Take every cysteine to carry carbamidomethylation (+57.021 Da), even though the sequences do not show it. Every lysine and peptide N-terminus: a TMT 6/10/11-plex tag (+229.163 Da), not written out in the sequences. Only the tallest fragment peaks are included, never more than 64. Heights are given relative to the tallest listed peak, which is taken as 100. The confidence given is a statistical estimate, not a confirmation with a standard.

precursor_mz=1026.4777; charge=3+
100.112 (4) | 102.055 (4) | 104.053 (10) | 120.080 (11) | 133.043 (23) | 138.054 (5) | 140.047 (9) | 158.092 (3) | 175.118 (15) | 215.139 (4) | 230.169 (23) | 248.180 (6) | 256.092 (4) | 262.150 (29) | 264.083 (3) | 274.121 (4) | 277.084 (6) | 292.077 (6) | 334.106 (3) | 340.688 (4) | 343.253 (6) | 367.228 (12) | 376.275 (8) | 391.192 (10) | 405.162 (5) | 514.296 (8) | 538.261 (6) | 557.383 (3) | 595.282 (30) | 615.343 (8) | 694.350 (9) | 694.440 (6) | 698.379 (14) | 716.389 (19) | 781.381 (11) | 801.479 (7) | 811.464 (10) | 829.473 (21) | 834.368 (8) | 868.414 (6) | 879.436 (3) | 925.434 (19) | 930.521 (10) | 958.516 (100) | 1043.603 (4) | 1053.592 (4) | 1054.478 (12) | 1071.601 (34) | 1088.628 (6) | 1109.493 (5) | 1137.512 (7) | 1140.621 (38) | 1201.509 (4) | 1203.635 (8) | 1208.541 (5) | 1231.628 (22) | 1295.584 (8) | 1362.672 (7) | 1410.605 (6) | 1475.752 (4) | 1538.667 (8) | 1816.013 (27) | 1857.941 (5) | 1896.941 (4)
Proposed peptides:
  HFTTLEICMLGADSAM(+15.99)EGSSVGFESR | 99%
Mods: oxidation on M16
Intensity explained: 79%
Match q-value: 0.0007
Organism: Nematostella vectensis
Precursor neutral mass: 3076.411 Da
Order not fixed by the main ion series: G11-A15
Assignments: 102.055 is immonium E, 104.053 is immonium M, 120.080 is immonium F, 133.043 is immonium C(cam), 158.092 is y1-NH3, 175.118 is y1, 215.139 is internal TL, 230.169 is tag ion, 262.150 is y2, 264.083 is internal CM-CO, 274.121 is internal IC, 277.084 is internal M(+15.99)E, 292.077 is internal CM, 334.106 is internal M(+15.99)EG, 367.228 is b1, 391.192 is y3, 405.162 is internal ICM, 514.296 is b2, 538.261 is y4, 595.282 is y5, 615.343 is b3, 694.350 is y6, 698.379 is b4-H2O, 716.389 is b4, 781.381 is y7, 801.479 is a5, 811.464 is b5-H2O, 829.473 is b5, 868.414 is y8, 925.434 is y9, 930.521 is a6, 958.516 is b6, 1043.603 is a7, 1053.592 is b7-H2O, 1054.478 is y10, 1071.601 is b7, 1137.512 is y11-CH4SO, 1201.509 is y11, 1203.635 is a8, 1231.628 is b8, 1295.584 is y13-CH4SO, 1362.672 is b9, 1410.605 is y14-CH4SO, 1475.752 is b10, 1538.667 is y16-CH4SO

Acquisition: The material is from Nematostella vectensis. Digestion: trypsin. MS used: Q Exactive.